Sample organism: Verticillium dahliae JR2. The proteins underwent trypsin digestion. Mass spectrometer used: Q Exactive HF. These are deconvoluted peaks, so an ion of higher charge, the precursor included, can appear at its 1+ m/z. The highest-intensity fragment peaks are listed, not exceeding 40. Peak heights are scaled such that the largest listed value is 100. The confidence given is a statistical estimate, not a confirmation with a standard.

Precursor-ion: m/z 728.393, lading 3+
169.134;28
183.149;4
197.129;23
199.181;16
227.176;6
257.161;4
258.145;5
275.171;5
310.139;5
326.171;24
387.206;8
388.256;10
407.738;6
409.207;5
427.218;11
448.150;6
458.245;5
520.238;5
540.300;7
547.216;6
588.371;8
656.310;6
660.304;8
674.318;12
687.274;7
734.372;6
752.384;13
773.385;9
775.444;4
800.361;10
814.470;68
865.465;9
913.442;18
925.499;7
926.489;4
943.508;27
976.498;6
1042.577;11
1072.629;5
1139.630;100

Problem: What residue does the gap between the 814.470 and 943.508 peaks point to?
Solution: Spacing 129.038 -> glutamate (E), residue mass 129.043.

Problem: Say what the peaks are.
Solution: 169.134: internal PV-CO, 197.129: internal PV, 199.181: a2, 227.176: b2, 257.161: y2-H2O, 258.145: y2-NH3, 275.171: y2, 326.171: internal PVE, 387.206: b3, 388.256: y3, 407.738: y7^2, 427.218: internal PETV, 448.150: internal C[+57.0215]ASE, 458.245: b4, 540.300: internal PETVI, 588.371: y5, 656.310: b6-H2O, 674.318: b6, 773.385: b7, 814.470: y7, 913.442: b9-H2O, 925.499: y8-H2O, 926.489: y8-NH3, 943.508: y8, 1042.577: y9, 1139.630: y10

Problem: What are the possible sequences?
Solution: IIC[+57.0215]ASEVGTIPVEPETVIQK [99%]

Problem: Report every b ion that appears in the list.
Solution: b2, b3, b4, b6 and b7.

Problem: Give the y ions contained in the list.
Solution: y2, y3, y5, y7, y8, y9 and y10.